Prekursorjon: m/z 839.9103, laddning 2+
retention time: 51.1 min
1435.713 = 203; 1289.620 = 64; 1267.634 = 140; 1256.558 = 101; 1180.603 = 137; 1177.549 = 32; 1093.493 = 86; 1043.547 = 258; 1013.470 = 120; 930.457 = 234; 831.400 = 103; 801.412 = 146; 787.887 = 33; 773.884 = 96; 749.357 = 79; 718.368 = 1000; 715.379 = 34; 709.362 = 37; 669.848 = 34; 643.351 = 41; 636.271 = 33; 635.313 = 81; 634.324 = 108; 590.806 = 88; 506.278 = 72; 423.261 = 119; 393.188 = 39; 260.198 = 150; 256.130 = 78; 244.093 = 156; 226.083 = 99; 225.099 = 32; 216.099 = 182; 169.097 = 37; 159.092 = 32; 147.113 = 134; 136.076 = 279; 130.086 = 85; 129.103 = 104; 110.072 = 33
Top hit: NEPASHLESAGYYLK
Probability: 99%
Mods: none
Theoretical neutral mass: 1677.7999 Da
Share of listed intensity explained: 92%
Bond coverage: 12 of 14
Species: Homo sapiens
Observed mass: 1677.806 Da
Residues the ladder does not order: N1-E2, S9-A10
Ions assigned:
| m/z | ion |
|---|---|
| 147.113 | y1 |
| 260.198 | y2 |
| 423.261 | y3 |
| 643.351 | y5 |
| 801.412 | y7 |
| 930.457 | y8 |
| 1043.547 | y9 |
| 1180.603 | y10 |
| 590.806 | y10++ |
| 1267.634 | y11 |
| 634.324 | y11++ |
| 669.848 | y12++ |
| 1435.713 | y13 |
| 718.368 | y13++ |
| 244.093 | b2 |
| 636.271 | b6 |
| 749.357 | b7 |
| 1093.493 | b11 |
| 1256.558 | b12 |
| 129.103 | y1-H2O |
| 130.086 | y1-NH3 |
| 709.362 | y13-H2O++ |
| 773.884 | y14-H2O++ |
| 226.083 | b2-H2O |
| 216.099 | a2 |
| 831.400 | precursor-NH3++ |
| 169.097 | PA internal |
| 225.099 | SH internal |
| 256.130 | PAS internal |
| 393.188 | PASH internal |
| 635.313 | PASHLE internal |
| 110.072 | imm(H) |
| 136.076 | imm(Y) |

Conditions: The sample was sourced from Homo sapiens. Peptide fragmentation: HCD.